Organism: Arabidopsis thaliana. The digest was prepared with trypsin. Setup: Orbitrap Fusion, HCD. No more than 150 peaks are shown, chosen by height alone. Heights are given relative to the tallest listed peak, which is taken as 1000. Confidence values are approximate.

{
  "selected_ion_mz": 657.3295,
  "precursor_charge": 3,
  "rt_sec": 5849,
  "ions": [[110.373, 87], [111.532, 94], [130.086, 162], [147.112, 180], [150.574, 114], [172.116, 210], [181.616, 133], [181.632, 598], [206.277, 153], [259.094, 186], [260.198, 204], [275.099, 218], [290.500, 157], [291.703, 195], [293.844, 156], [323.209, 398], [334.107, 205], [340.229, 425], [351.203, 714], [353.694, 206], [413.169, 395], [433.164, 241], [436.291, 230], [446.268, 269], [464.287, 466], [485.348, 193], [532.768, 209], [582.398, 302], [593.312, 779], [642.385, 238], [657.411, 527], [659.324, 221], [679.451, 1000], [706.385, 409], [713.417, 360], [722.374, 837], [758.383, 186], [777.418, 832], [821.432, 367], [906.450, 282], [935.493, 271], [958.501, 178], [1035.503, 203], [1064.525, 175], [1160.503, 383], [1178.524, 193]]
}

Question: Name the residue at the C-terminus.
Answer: Lysine, written K.

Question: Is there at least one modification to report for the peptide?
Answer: Affirmative: oxidation on M14.

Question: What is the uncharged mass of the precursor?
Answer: The calculation (m/z − 1.00728) × 3 returns 1968.967 Da.

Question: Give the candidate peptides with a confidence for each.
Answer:
#1 PGPVIEEVNEEALM(+15.99)DAIK (confidence 99%)

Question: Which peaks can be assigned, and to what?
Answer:
147.112 → y1 +K
260.198 → y2 +I
446.268 → y4 +DA
706.385 → y6 +LM(+15.99)
353.694 → y6++
777.418 → y7 +A
906.450 → y8 +E
1035.503 → y9 +E
351.203 → b4
464.287 → b5 +I
722.374 → b7 +EE
821.432 → b8 +V
935.493 → b9 +N
1064.525 → b10 +E
130.086 → y1-NH3
642.385 → y6-CH4SO
713.417 → y7-CH4SO
323.209 → a4
436.291 → a5
334.107 → int(M(+15.99)DA)